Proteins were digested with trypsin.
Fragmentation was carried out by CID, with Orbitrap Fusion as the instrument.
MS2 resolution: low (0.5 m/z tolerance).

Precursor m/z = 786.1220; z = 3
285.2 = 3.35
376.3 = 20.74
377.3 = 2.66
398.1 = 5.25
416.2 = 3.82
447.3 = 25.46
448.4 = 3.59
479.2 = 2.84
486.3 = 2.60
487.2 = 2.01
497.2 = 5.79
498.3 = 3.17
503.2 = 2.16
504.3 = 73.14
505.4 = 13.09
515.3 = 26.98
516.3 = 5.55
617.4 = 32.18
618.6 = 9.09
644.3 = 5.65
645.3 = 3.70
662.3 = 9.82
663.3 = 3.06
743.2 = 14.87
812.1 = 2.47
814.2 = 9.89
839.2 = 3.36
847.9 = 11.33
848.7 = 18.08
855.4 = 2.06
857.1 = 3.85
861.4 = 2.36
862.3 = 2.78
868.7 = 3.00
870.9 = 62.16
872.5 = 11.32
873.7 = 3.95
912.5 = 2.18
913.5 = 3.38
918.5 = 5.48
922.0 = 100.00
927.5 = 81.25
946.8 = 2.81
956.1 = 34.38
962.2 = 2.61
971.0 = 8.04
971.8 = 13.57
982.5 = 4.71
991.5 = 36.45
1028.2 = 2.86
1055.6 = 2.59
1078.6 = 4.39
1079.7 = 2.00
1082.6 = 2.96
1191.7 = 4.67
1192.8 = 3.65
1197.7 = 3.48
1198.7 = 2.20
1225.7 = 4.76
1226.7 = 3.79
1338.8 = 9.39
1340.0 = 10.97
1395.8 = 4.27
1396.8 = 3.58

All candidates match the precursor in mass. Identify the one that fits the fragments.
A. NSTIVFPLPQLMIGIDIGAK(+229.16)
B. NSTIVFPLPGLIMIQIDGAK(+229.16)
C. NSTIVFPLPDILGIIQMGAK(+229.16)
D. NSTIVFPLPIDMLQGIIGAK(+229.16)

NSTIVFPLPIDMLQGIIGAK(+229.16), option D.

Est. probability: 0.99
What each peak is:
- 376.3: y(1)
- 447.3: y(2)
- 504.3: y(3)
- 617.4: y(4)
- 743.2: y(12)^2+
- 847.9: y(14)^2+
- 922.0: y(15)^2+
- 971.0: y(16)^2+
- 416.2: b(4)
- 515.3: b(5)
- 662.3: b(6)
- 872.5: b(8)
- 1082.6: b(10)
- 1197.7: b(11)
- 814.2: b(15)^2+
- 870.9: b(16)^2+
- 927.5: b(17)^2+
- 991.5: b(19)^2+
- 486.3: y(3)-H2O
- 912.5: y(15)-H2O^2+
- 285.2: b(3)-H2O
- 398.1: b(4)-H2O
- 497.2: b(5)-H2O
- 644.3: b(6)-H2O
- 855.4: b(8)-NH3
- 377.3: y(1) M+1
- 448.4: y(2) M+1
- 505.4: y(3) M+1
- 516.3: b(5) M+1
- 618.6: y(4) M+1
- 663.3: b(6) M+1
- 873.7: b(8) M+1
- 1198.7: b(11) M+1